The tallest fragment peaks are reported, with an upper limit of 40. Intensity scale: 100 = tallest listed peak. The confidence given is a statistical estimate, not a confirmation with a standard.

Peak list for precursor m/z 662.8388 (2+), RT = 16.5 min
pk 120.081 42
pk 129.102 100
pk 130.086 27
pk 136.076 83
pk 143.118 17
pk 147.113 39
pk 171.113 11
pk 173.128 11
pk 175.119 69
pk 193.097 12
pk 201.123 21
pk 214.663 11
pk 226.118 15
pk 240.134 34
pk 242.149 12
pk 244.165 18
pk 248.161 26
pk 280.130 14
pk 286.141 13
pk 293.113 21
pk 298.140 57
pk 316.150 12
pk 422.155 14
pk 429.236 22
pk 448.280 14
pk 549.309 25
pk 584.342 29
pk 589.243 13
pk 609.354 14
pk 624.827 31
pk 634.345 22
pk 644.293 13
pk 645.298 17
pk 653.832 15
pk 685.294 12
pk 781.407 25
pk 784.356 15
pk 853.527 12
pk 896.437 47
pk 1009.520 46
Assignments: 129.102 = y1-H2O | 298.140 = b2-H2O | 896.437 = y8 | 1009.520 = y9 | 120.081 = F immonium | 147.113 = y1 | 130.086 = y1-NH3 | 248.161 = y2 | 781.407 = y7 | 429.236 = b3 | 634.345 = y6 | 653.832 = precursor-H2O²⁺ | 448.280 = y4 | 316.150 = b2
Possible sequences:
* EK[Carboxymethyl]IDFADTVTK [75%]
* other [25%]
Precursor neutral mass: 1323.663 Da

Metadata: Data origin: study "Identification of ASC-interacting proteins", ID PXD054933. The biological source of the sample is Mus musculus. Experimental condition: material: bone marrow-derived macrophages; genotype: wild type; treatment: LPS plus ATP; dose: LPS 500 ng/mL, ATP 5 mM; extract: anti-ASC immunoprecipitation. The sample was digested using trypsin. Run on Q Exactive HF, fragmented with HCD.